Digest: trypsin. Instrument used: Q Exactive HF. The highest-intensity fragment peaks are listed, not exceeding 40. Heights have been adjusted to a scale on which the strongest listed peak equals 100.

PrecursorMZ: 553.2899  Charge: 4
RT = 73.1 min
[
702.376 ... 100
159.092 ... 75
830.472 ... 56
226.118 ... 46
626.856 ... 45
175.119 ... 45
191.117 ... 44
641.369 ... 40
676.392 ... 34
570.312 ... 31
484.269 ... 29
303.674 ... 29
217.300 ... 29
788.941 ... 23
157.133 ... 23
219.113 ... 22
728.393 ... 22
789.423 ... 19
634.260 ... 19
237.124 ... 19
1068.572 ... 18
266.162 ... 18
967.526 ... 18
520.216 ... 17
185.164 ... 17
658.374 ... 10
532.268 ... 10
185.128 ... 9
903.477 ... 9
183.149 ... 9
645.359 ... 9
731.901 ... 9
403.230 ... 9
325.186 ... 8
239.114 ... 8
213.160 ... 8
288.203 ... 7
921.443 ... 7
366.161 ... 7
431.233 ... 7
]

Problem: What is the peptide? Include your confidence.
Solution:
- FAWDNPQVLATHKGIELDR (very high)

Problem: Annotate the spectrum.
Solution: {"internal LA-CO": 157.133, "imm W": 159.092, "y1": 175.119, "internal LA": 185.128, "internal VL-CO": 185.164, "a2": 191.117, "internal VL": 213.160, "b2": 219.113, "internal PQ": 226.118, "internal TH": 239.114, "internal HK": 266.162, "internal PQV": 325.186, "y3": 403.230, "y8^2": 484.269, "b4": 520.216, "y4": 532.268, "y10^2": 570.312, "y11^2": 626.856, "b5": 634.260, "y5": 645.359, "y12^2": 676.392, "y6": 702.376, "y13-NH3^2": 731.901, "y14^2": 788.941, "y7": 830.472, "y16^2": 903.477, "y8": 967.526, "y9": 1068.572}

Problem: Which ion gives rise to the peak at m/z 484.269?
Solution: Identity of m/z 484.269: y8^2 - the last 8 residues (HKGIELDR), charge 2+.

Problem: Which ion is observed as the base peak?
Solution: The signal at m/z 702.376 is annotated y6: the last 6 residues (GIELDR), charge 1+.

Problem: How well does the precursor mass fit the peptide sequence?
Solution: Theory gives m/z 553.2893; the error is then +1.1 ppm.